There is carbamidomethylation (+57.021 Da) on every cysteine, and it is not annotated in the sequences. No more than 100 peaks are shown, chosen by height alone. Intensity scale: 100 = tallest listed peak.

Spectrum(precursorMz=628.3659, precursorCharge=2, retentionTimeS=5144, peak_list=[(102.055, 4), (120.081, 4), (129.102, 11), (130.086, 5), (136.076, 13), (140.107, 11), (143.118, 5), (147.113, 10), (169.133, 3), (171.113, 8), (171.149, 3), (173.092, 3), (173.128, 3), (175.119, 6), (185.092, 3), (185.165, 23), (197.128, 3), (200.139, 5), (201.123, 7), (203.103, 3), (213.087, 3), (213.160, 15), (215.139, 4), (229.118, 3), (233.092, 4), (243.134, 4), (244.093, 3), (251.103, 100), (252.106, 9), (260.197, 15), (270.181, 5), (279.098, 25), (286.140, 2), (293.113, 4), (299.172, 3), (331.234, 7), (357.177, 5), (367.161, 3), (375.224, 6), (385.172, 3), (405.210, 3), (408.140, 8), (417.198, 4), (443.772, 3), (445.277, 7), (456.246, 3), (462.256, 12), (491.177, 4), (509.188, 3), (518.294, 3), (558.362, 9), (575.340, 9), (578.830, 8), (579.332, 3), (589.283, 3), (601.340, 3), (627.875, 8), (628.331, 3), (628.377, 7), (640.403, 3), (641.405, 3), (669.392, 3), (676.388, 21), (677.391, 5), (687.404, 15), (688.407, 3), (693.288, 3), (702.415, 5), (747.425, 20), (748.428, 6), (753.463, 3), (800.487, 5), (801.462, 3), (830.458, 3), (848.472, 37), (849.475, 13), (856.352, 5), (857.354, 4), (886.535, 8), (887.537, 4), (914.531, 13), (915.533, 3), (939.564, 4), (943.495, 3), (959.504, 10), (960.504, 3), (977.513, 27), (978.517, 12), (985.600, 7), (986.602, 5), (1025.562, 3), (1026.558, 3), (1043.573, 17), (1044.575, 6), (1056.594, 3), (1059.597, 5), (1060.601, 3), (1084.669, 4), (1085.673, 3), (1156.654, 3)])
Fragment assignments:
102.055 immonium E
129.102 y1-H2O
130.086 y1-NH3
147.113 y1
185.165 a2
213.160 b2
331.234 y2
357.177 internal-LEN
445.277 y3
456.246 b4
558.362 y4
578.830 y9++
579.332 y9++ isotope
669.392 y5-H2O
687.404 y5
688.407 y5 isotope
800.487 y6
914.531 y7
915.533 y7 isotope
1025.562 y8-H2O
1026.558 y8-H2O isotope
1043.573 y8
1044.575 y8 isotope
1156.654 y9
Candidate sequences:
#1 VLENIELNK[Propionyl]K (confidence 0.90)
Modifications: propionylation on K9; Chemical formula: C56H98N14O18; Calculated mass: 1254.7184 Da; Matched intensity: 24%; Backbone bonds with an ion: 9 of 9; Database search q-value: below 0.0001; From protein: Eukaryotic translation initiation factor 3 subunit L (EIF3L, Q9Y262); Location: 293-302; Species: Homo sapiens; Observed mass: 1254.717 Da; Stretches of unproven order: none

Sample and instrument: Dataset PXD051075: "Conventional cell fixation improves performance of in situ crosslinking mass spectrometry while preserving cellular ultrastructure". Species in the dataset: Escherichia coli and Homo sapiens. Digestion protease: trypsin. Which instrument and fragmentation? Orbitrap Eclipse and HCD.